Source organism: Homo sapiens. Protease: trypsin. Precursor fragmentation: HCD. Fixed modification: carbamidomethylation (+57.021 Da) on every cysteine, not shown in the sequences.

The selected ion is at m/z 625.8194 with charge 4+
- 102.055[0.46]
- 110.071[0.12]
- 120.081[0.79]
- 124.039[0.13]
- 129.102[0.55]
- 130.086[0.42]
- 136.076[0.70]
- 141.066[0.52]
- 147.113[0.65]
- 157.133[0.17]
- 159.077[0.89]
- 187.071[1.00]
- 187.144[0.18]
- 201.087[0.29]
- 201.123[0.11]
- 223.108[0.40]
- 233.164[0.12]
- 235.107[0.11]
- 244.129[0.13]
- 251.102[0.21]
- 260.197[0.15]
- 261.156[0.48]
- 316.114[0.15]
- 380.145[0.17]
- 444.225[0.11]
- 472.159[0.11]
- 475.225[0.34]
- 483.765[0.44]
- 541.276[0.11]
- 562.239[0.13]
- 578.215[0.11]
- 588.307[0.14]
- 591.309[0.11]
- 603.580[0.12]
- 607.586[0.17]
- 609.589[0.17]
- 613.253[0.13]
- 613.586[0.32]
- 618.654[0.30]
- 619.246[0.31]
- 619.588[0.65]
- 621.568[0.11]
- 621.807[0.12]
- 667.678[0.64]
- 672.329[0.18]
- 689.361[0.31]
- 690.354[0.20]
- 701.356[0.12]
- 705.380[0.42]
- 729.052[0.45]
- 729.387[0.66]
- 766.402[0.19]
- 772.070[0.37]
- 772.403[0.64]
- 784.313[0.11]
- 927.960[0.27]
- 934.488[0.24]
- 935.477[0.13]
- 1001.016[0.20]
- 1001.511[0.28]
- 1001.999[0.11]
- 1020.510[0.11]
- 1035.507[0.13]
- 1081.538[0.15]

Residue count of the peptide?
It has 21 residues.

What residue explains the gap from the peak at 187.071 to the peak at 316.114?
Taking the difference yields 129.043, in agreement with glutamate (E), residue mass 129.043.

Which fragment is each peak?
147.113 is y1 +K; 260.197 is y2 +L; 187.144 is y3 2+ +L; 483.765 is y7 2+; 1081.538 is y8 +D; 541.276 is y8 2+; 618.654 is y15 3+; 1001.016 is y16 2+ +F; 667.678 is y16 3+; 705.380 is y17 3+ +L; 729.052 is y18 3+ +A; 772.070 is y19 3+ +E; 187.071 is b2 +GE; 316.114 is b3 +E; 129.102 is y1-H2O; 130.086 is y1-NH3; 701.356 is b13-H2O 2+; 159.077 is a2; 201.087 is internal EA; 102.055 is imm E; 120.081 is imm F; 136.076 is imm Y; 729.387 is y18 3+ isotope; 772.403 is y19 3+ isotope; 1001.511 is y16 2+ isotope

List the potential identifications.
GEEALFTTRESVVDYCNRLLK
Probability: 99%
Lower-ranked matches: none found

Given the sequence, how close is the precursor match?
theoretical_mz=625.8180; error=+2.3 ppm.

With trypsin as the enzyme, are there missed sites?
2 skipped, after R9 and R18.

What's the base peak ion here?
m/z 187.071, ion b2, the first 2 residues (GE), charge 1+.

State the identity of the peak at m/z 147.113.
The identity of the m/z 147.113 peak is y1: the last residue (K), charge 1+.